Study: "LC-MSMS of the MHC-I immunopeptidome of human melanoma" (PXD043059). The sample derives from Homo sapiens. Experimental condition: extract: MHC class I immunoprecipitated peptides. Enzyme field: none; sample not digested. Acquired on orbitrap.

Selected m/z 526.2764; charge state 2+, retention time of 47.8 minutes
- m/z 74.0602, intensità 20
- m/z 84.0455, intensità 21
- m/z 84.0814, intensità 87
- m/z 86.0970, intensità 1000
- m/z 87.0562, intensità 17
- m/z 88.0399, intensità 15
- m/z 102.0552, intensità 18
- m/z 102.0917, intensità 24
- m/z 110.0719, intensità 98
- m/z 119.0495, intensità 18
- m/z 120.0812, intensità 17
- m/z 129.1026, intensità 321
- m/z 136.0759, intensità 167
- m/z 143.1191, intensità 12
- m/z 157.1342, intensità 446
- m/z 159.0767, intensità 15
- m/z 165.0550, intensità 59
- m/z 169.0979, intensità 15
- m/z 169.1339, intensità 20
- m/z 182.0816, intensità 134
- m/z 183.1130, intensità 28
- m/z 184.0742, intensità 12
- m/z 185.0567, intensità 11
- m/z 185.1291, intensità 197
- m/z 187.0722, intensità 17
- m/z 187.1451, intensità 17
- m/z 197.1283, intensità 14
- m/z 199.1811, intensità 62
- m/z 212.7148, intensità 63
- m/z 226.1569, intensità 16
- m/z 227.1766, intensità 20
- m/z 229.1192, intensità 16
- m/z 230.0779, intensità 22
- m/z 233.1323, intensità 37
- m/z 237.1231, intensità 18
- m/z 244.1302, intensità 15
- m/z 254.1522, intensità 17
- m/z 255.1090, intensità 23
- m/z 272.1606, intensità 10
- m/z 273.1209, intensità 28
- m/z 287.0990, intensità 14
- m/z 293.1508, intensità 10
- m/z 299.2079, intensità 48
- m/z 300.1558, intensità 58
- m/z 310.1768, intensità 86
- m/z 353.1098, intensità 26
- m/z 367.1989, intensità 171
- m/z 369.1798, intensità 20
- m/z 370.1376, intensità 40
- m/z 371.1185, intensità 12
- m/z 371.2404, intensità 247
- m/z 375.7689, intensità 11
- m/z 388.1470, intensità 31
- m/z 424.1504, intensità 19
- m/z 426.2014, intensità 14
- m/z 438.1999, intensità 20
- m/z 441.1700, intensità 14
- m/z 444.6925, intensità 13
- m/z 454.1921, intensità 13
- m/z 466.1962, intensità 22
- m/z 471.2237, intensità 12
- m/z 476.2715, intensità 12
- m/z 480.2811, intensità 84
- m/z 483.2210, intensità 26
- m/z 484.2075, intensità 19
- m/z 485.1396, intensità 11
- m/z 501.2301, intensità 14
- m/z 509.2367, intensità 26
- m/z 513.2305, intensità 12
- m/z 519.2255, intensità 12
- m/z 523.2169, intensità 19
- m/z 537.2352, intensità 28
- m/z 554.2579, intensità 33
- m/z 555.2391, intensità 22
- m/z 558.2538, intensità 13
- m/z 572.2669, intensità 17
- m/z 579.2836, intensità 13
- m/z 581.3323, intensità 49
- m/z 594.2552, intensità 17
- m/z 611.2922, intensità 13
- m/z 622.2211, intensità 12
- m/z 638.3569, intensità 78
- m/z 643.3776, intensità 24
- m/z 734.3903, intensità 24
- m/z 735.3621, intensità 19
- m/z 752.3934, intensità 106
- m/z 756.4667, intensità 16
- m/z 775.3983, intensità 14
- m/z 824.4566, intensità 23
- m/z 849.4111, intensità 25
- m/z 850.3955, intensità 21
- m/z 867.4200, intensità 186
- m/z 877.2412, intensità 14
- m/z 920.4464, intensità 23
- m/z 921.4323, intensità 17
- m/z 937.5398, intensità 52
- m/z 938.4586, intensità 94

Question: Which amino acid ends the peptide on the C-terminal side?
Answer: Y (tyrosine).

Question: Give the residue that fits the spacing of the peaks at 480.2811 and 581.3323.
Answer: They sit 101.0512 apart, and that matches threonine (T) (residue mass 101.0477).

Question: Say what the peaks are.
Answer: 182.0816: y1 +Y | 310.1768: y2 +K | 367.1989: y3 +G | 480.2811: y4 +L | 581.3323: y5 +T | 638.3569: y6 +G | 752.3934: y7 +N | 867.4200: y8 +D | 938.4586: y9 +A | 185.1291: b2 +LA | 300.1558: b3 +D | 471.2237: b5 +NG | 572.2669: b6 +T | 293.1508: y2-NH3 | 734.3903: y7-H2O | 735.3621: y7-NH3 | 849.4111: y8-H2O | 850.3955: y8-NH3 | 920.4464: y9-H2O | 921.4323: y9-NH3 | 454.1921: b5-NH3 | 554.2579: b6-H2O | 555.2391: b6-NH3 | 157.1342: a2 | 272.1606: a3 | 159.0767: internal-GT | 187.0722: internal-AD | 230.0779: internal-DN | 255.1090: internal-NGT-H2O | 273.1209: internal-NGT | 287.0990: internal-DNG | 299.2079: internal-LGK | 388.1470: internal-DNGT | 74.0602: immonium T | 84.0814: immonium K-NH3 | 86.0970: immonium L/I | 87.0562: immonium N | 88.0399: immonium D | 136.0759: immonium Y

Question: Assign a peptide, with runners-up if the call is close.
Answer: LADNGTLGKY (firm, 99%)